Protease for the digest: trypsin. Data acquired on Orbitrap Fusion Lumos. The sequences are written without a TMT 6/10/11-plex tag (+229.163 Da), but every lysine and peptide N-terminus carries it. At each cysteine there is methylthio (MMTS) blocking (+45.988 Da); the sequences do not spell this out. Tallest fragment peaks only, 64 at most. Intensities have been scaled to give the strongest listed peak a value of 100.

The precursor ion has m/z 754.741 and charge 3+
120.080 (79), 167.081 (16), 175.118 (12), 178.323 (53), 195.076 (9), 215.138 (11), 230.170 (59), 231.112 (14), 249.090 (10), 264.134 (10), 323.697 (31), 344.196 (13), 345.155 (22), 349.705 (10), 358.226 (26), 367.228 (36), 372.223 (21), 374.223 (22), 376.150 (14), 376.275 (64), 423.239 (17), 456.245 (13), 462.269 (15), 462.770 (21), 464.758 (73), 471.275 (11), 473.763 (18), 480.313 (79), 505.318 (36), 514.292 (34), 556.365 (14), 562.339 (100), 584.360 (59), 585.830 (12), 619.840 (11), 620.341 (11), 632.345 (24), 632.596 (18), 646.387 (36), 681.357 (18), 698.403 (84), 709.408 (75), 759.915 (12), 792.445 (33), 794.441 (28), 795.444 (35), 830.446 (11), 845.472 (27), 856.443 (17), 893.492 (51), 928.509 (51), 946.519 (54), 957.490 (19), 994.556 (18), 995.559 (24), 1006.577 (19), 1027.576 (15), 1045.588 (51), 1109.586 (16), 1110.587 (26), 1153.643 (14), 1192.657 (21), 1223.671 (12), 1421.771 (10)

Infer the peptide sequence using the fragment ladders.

Since the precursor at m/z 754.741 has charge 3+, its neutral mass is 2261.201 Da.

The y ladder begins at 19.018 (water plus a proton) and is read from the C-terminus:
y1 376.275: +357.257 = K(+229.16)
y2 505.318: +129.043 = E
y3 562.339: +57.021 = G
y4 709.408: +147.069 = F
y5 856.443: +147.035 = M(+15.99)
y6 957.490: +101.047 = T
Mass difference, last y ion to MH+: 1304.72 = a stretch that the mass alone does not identify

We read the b series from the N-terminus, starting from a proton (1.007):
b2 374.223: +373.216 = a mass that would fit G + S, after taking off the terminal +229.16
b3 471.275: +97.052 = P
b4 584.360: +113.085 = L/I
b5 698.403: +114.043 = N
b6 845.472: +147.069 = F
b7 946.519: +101.047 = T
b8 1045.588: +99.069 = V
b9 1192.657: +147.069 = F

b 1192.657 plus y 957.490 differs from the neutral mass plus two protons by 113.07 = L/I

What the steps support is <373.216>PLNFTVFLTM(+15.99)FGEK; they leave the rest open. Read L as L or I.

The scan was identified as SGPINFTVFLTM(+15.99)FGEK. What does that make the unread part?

373.216: (+229.16)-SG, 373.216 by calculation
Its calculated mass is 2261.217 Da, and the precursor gives 2261.201.

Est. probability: 99%
Fragment annotation:
Imm-F: 120.080
internal LT: 215.138
intact tag: 230.170
internal TM(+15.99): 249.090
b2: 374.223
y1: 376.275
b3: 471.275
y2: 505.318
a4: 556.365
y3: 562.339
b4: 584.360
b5: 698.403
y4: 709.408
y5-CH4SO: 792.445
b6: 845.472
y5: 856.443
y6-CH4SO: 893.492
b7-H2O: 928.509
b7: 946.519
y6: 957.490
y7-CH4SO: 1006.577
b8-H2O: 1027.576
b8: 1045.588
y8-CH4SO: 1153.643
b9: 1192.657